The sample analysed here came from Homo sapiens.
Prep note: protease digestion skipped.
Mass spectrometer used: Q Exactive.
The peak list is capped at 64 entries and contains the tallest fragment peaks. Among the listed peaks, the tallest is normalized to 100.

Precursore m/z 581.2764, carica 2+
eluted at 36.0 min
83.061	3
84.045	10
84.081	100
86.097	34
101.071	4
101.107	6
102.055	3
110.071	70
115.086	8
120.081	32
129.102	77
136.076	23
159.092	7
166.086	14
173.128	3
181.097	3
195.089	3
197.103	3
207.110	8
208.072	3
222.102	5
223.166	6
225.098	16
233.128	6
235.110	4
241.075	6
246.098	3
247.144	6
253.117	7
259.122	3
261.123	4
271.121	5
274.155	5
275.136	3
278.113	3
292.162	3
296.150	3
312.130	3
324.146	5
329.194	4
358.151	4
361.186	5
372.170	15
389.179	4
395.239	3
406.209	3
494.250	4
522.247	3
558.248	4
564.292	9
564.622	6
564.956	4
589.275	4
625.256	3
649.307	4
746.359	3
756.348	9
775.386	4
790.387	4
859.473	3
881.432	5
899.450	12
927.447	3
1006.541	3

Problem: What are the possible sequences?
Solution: KYNPTWHCI (firm)

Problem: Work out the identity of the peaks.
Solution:
- 235.110: y2+
- 372.170: y3+
- 558.248: y4+
- 756.348: y6+
- 292.162: b2+
- 406.209: b3+
- 790.387: b6+
- 927.447: b7+
- 274.155: b2-H2O+
- 275.136: b2-NH3+
- 389.179: b3-NH3+
- 101.107: a1+
- 899.450: a7+
- 522.247: internal PTWH
- 625.256: internal PTWHC
- 84.081: imm. K-NH3
- 86.097: imm. L/I
- 110.071: imm. H
- 136.076: imm. Y
- 159.092: imm. W